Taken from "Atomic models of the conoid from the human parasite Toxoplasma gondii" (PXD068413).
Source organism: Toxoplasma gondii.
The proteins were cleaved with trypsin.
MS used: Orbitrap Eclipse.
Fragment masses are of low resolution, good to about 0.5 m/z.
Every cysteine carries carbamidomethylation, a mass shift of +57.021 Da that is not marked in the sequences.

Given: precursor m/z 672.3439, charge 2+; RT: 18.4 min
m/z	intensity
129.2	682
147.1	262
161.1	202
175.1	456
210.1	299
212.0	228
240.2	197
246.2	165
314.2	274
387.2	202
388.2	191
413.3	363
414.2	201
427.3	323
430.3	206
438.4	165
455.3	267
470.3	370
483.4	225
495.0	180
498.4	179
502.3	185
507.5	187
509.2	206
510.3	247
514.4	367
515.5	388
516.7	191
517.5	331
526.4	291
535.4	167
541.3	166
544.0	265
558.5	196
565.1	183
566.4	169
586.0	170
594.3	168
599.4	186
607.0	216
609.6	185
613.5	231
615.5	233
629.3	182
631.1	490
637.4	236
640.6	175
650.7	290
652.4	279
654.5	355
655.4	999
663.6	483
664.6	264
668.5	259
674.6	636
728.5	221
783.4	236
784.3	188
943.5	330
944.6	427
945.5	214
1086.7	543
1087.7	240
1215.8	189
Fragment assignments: y(1) (175.1) | y(3) (387.2) | y(4) (502.3) | y(5) (631.1) | y(9)^2 (515.5) | y(10) (1086.7) | y(10)^2 (544.0) | y(11) (1215.8) | b(5) (483.4) | b(2)-H2O (240.2) | a(5) (455.3) | precursor-H2O^2 (663.6) | y(10) 13C (1087.7)
Best match: KEGPATEEDIVR
Posterior probability: 0.99
Alternatives: n/a
Mods: none
Mass error: +0.3 ppm
Explained intensity: 23%
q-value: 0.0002
Protein's organism: Toxoplasma gondii